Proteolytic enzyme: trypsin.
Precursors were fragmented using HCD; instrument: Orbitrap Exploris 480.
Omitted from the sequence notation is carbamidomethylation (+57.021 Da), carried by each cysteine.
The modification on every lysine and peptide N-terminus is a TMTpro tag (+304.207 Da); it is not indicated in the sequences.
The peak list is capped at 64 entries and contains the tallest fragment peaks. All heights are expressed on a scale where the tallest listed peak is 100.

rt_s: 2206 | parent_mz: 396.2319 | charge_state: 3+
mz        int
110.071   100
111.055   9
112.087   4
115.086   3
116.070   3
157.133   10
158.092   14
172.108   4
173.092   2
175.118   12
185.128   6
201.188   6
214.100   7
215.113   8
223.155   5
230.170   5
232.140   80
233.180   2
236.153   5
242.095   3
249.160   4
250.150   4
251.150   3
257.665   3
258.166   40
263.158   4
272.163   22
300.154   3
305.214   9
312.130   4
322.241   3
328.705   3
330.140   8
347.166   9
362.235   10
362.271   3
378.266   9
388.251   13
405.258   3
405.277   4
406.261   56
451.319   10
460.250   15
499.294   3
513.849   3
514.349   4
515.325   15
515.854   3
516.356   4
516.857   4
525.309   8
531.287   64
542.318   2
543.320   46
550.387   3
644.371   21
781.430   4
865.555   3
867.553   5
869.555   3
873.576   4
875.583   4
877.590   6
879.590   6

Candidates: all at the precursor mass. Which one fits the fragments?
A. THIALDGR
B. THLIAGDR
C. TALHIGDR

The answer is A. Matches (b and y ions) = 11 for A, 9 for B and 5 for C.

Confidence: confident, 99%
Peak annotations:
imm(H)	110.071
imm(R-NH3)	112.087
IA-CO internal	157.133
y1-NH3	158.092
y1	175.118
IA internal	185.128
y2-NH3	215.113
HI-CO internal	223.155
y2	232.140
HI internal	251.150
b2-H2O 2+	263.158
b2 2+	272.163
ALD internal	300.154
whole tag	305.214
b3 2+	328.705
y3-NH3	330.140
y3	347.166
a1	378.266
b1	406.261
y4	460.250
a2	515.325
b2-H2O	525.309
y5	531.287
b2	543.320
y6	644.371
y7	781.430